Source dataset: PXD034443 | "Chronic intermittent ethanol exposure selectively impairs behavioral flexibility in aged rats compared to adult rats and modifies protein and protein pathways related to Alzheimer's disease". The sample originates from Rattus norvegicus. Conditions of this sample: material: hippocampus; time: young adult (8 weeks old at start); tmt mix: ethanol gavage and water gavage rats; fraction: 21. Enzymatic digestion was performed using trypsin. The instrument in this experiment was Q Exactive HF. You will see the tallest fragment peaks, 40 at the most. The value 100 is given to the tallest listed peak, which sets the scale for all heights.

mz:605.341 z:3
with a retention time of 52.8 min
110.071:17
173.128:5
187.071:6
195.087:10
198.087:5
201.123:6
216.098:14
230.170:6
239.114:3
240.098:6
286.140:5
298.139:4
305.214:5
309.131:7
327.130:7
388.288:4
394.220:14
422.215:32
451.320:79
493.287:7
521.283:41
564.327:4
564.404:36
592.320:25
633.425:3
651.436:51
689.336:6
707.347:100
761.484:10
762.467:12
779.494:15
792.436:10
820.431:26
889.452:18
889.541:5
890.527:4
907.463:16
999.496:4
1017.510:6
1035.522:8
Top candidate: HGGGIVADLSQQSLK[+304.2071] 99%
Explained intensity: 95% | Bond coverage: 12 of 14
Marked peaks:
110.071 immonium H
173.128 internal-LS-CO
187.071 internal-AD
195.087 b2
198.087 internal-SQ-H2O
201.123 internal-LS
216.098 internal-SQ
286.140 internal-VAD
305.214 whole tag
309.131 b4
394.220 a5
422.215 b5
451.320 y1
493.287 a6
521.283 b6
564.327 a7
564.404 y2
592.320 b7
633.425 y3-H2O
651.436 y3
689.336 b8-H2O
707.347 b8
761.484 y4-H2O
762.467 y4-NH3
779.494 y4
792.436 a9
820.431 b9
889.452 b10-H2O
889.541 y5-H2O
890.527 y5-NH3
907.463 b10
1017.510 b11-H2O
1035.522 b11